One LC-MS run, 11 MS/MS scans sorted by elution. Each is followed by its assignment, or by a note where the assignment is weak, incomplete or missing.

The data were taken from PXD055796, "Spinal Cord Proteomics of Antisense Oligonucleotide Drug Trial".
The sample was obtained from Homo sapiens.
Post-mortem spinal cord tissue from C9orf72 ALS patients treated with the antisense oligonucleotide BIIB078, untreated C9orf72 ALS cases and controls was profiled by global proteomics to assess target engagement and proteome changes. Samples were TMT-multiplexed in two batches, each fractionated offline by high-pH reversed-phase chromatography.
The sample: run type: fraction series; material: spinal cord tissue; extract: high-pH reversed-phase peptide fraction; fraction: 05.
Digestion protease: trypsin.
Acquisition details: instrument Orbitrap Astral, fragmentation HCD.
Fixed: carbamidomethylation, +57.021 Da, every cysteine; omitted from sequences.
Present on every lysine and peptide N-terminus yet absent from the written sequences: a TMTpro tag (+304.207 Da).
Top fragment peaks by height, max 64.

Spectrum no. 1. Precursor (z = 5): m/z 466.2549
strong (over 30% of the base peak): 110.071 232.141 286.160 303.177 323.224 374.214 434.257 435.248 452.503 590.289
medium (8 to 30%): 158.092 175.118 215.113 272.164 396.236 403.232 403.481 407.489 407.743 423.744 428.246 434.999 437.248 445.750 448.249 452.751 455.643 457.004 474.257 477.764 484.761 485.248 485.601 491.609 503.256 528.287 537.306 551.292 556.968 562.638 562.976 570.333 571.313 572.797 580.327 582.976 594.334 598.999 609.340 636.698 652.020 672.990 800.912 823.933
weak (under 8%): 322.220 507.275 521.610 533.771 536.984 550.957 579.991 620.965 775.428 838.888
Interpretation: not identified

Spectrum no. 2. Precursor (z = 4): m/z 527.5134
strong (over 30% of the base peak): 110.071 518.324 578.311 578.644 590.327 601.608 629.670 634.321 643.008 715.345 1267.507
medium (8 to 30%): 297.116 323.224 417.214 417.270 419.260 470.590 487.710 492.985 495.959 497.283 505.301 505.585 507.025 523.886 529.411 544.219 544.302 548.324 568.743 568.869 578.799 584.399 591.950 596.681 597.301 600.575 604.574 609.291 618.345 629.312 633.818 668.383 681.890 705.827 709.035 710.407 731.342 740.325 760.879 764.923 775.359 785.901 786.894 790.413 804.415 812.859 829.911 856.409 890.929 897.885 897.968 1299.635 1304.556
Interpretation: no reliable match

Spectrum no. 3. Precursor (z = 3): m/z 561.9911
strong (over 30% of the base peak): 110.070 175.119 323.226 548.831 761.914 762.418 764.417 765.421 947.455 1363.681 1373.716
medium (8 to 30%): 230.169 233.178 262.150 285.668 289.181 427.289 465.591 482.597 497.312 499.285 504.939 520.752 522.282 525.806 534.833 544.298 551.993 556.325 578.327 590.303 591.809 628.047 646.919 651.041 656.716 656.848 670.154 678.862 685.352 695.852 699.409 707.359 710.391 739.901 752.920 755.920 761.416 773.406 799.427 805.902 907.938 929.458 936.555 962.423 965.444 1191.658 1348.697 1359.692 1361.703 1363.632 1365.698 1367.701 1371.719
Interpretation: KGSSGAPQTSR, 90%
Annotation: 175.119 (y(1)), 262.150 (y(2)), 548.831 (b(6)(2+)), 556.325 (prec-NH3(3+)), 929.458 (y(10)-H2O), 947.455 (y(10))

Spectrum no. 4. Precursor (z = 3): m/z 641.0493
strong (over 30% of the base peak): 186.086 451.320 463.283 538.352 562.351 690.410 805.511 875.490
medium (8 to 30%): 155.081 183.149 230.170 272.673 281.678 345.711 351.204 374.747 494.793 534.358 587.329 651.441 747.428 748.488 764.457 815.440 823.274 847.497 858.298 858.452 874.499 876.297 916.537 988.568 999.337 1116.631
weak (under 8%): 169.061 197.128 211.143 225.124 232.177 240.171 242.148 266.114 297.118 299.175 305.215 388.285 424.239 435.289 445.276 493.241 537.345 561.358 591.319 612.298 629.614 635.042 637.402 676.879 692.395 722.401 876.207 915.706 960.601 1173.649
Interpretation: GTVQGQLQGPISK, 99%
Annotation: 155.081 (int(GP)), 183.149 (int(PI-CO)), 186.086 (int(QG)), 211.143 (int(PI)), 242.148 (int(QL)), 305.215 (whole tag), 374.747 (y(4)(2+)), 435.289 (a(2)), 445.276 (b(2)-H2O), 451.320 (y(1)), 463.283 (b(2)), 534.358 (a(3)), 538.352 (y(2)), 562.351 (b(3)), 635.042 (prec-H2O(3+)), 651.441 (y(3)), 690.410 (b(4)), 747.428 (b(5)), 748.488 (y(4)), 805.511 (y(5)), 847.497 (a(6)), 875.490 (b(6)), 916.537 (y(6)-NH3), 988.568 (b(7)), 1116.631 (b(8)), 1173.649 (b(9))

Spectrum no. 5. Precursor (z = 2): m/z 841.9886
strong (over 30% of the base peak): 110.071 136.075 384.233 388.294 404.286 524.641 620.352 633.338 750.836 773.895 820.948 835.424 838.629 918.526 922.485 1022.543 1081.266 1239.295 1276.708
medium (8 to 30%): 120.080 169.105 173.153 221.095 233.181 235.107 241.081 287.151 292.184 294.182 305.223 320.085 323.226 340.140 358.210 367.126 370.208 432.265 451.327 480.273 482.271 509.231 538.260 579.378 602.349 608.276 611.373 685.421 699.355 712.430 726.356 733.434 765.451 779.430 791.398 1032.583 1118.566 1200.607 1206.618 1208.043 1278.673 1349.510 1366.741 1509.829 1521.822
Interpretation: VESIGQWQK, 99%
Annotation: 404.286 (b(1)), 451.327 (y(1)), 579.378 (y(2)), 602.349 (b(3)-H2O), 620.352 (b(3)), 733.434 (b(4)), 765.451 (y(3)), 918.526 (b(6))

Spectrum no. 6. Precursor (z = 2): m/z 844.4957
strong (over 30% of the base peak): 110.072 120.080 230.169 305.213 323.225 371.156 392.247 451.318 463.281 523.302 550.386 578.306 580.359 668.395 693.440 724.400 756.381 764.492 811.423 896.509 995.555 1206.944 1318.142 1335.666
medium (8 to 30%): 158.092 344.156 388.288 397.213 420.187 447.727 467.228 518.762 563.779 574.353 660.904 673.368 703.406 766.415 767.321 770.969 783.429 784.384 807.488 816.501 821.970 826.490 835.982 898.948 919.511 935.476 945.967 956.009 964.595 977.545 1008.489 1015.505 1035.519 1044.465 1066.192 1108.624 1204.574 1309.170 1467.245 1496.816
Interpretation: SAFNSIAIEK, 99%
Annotation: 120.080 (F immonium), 305.213 (whole tag), 392.247 (b(1)), 420.187 (int(AFNS)), 451.318 (y(1)), 463.281 (b(2)), 580.359 (y(2)), 693.440 (y(3)), 724.400 (b(4)), 764.492 (y(4)), 783.429 (a(5)), 811.423 (b(5)), 835.982 (prec-NH3(2+)), 964.595 (y(6)), 977.545 (b(7)-H2O), 995.555 (b(7)), 1108.624 (b(8))

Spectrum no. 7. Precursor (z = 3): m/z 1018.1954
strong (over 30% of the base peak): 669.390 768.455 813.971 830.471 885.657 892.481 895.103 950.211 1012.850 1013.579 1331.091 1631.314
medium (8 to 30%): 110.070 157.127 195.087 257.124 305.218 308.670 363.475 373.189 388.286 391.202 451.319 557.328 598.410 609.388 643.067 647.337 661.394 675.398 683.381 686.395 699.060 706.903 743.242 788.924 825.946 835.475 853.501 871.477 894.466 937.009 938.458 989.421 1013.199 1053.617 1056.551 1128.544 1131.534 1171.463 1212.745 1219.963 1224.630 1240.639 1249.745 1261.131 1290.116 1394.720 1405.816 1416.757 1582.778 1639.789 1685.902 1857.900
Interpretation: AGSNM(+15.99)LLIGVHGPTTPCEEVSMK, 90%
Annotation: 110.070 (H immonium), 451.319 (y(1)), 669.390 (y(3)), 768.455 (y(4)), 825.946 (b(14)-H2O(2+)), 830.471 (b(6)-CH4SO), 894.466 (b(6)), 938.458 (y(14)(2+)), 1582.778 (y(11)), 1639.789 (y(12)), 1857.900 (y(14)-H2O)

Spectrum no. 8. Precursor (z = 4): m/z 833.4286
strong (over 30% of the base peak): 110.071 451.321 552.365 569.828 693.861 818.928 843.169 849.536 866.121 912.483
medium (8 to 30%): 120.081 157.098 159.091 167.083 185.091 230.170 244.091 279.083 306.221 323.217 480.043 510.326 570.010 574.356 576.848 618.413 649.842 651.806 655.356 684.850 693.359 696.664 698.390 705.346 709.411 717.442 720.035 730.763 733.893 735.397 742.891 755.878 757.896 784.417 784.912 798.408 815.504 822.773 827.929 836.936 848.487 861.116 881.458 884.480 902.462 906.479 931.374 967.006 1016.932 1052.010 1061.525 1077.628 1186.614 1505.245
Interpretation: GLQVVEHACSVTSLM(+15.99)MGETMPSITK, 40%; or GLQVVEHACSVTSLMMGETM(+15.99)PSITK, 25%; or GLQVVEHACSVTSLMM(+15.99)GETMPSITK, 20%
Annotation, taking the likeliest candidate: 110.071 (H immonium), 451.321 (y(1)), 552.365 (y(2)), 569.828 (b(8)(2+)), 649.842 (b(9)(2+)), 684.850 (b(10)-NH3(2+)), 693.359 (b(10)(2+)), 693.861 (b(10)(2+) M+1), 733.893 (b(11)-H2O(2+)), 742.891 (b(11)(2+)), 784.417 (b(12)-H2O(2+)), 784.912 (b(12)-NH3(2+)), 827.929 (b(13)-H2O(2+)), 836.936 (b(13)(2+)), 849.536 (y(5)), 884.480 (b(14)-H2O(2+)), 1052.010 (b(17)-H2O(2+))

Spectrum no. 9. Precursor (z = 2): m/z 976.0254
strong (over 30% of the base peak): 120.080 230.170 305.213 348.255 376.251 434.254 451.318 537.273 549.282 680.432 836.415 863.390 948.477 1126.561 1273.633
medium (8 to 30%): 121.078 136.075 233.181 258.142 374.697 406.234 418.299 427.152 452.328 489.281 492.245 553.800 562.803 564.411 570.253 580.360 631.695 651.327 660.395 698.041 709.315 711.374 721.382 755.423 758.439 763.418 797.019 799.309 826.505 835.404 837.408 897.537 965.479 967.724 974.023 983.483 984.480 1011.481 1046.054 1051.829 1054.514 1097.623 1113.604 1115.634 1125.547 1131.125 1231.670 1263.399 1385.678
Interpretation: AVMDDFAAFVEK, 99%
Annotation: 120.080 (F immonium), 305.213 (whole tag), 348.255 (a(1)), 376.251 (b(1)), 451.318 (y(1)), 580.360 (y(2)), 721.382 (b(4)), 826.505 (y(4)), 836.415 (b(5)), 897.537 (y(5)), 965.479 (b(6)-H2O), 983.483 (b(6)), 1054.514 (b(7)), 1097.623 (y(7)-H2O), 1115.634 (y(7)), 1125.547 (b(8))

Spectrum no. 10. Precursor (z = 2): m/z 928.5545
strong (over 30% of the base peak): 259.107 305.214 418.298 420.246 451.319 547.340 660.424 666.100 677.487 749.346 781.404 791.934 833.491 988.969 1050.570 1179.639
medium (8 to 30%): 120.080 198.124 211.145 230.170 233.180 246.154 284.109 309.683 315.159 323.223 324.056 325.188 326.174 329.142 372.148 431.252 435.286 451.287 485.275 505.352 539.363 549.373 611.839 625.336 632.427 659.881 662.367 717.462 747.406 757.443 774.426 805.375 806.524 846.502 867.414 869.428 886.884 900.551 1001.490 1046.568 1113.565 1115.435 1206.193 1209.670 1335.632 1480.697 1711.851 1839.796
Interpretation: LEINFEELLK, 99%
Annotation: 120.080 (F immonium), 305.214 (whole tag), 418.298 (b(1)), 451.319 (y(1)), 547.340 (b(2)), 632.427 (a(3)), 660.424 (b(3)), 677.487 (y(3)), 757.443 (b(4)-NH3), 806.524 (y(4)), 1050.570 (b(6))

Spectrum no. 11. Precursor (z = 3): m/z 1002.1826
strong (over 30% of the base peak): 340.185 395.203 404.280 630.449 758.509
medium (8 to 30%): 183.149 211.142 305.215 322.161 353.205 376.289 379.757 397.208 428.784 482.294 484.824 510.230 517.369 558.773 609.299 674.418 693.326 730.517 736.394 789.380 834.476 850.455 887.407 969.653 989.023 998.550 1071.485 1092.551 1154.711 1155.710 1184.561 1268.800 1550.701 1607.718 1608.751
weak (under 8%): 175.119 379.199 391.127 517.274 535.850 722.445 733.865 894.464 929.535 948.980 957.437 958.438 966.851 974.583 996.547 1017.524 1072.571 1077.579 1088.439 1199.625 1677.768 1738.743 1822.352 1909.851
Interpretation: VILQPIEGIMGSDYINANYVDGYR, 99%
Annotation: 175.119 (y(1)), 305.215 (whole tag), 340.185 (int(PIE)), 376.289 (a(1)), 391.127 (int(MGSD)), 395.203 (y(3)), 397.208 (int(PIEG)), 404.280 (b(1)), 510.230 (y(4)), 517.369 (b(2)), 609.299 (y(5)), 630.449 (b(3)), 730.517 (a(4)), 758.509 (b(4)), 957.437 (y(8)), 958.438 (y(8) M+1), 1071.485 (y(9)), 1154.711 (b(8)), 1155.710 (b(8) M+1), 1184.561 (y(10))